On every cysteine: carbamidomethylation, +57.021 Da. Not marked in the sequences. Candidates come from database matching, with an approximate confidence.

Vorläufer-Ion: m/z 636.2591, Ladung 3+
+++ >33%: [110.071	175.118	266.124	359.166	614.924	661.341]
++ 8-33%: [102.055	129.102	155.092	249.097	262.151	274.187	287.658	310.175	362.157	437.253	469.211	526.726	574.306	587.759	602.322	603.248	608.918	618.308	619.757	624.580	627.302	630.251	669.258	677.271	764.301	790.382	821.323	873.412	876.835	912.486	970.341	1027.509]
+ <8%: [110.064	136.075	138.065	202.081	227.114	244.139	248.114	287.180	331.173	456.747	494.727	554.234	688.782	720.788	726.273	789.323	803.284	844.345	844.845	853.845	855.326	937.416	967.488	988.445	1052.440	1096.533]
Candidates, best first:
1. HQNSSN[Deamidated]GEDM[Oxidation]ESHYVR: 0.99
Calculated mass: 1905.7548 Da; Precursor error: +0.4 ppm; Share of listed intensity explained: 69%; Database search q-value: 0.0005; Residues whose order the peaks leave open: H1-Q2
Explained peaks:
102.055  immonium E
110.071  immonium H
136.075  immonium Y
175.118  y1
202.081  internal-NS
248.114  b2-H2O
249.097  b2-NH3
266.124  b2
274.187  y2
287.658  y4++
331.173  y5++
362.157  b3-H2O
437.253  y3
469.211  y7++
494.727  y8-CH4SO++
526.726  y8++
554.234  b5
574.306  y4
587.759  y10-CH4SO++
614.924  precursor-CH4SO+++
619.757  y10++
630.251  precursor-H2O+++
661.341  y5
669.258  b6
677.271  y11++
688.782  y12-CH4SO++
720.788  y12++
726.273  b7
764.301  y13++
789.323  y14-CH4SO++
790.382  y6
821.323  y14++
855.326  b8
876.835  y15-NH3++
937.416  y7
970.341  b9
988.445  y8-CH4SO
1052.440  y8

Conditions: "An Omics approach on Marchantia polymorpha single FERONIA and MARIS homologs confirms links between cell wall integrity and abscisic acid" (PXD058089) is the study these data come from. Sample: Marchantia polymorpha. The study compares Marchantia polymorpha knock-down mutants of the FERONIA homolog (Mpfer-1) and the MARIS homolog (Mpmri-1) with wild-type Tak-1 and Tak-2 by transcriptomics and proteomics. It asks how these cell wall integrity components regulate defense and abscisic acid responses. Experimental condition: run type: fraction series; material: thallus with rhizoids; pooled conditions: Tak-1, Tak-2, Mpfer-1, Mpmri-1; extract: strong cation exchange fractionation; fraction: SCX fraction 8. The peptides come from proteins digested with trypsin. Fragmentation by HCD; spectra measured on Q Exactive Plus.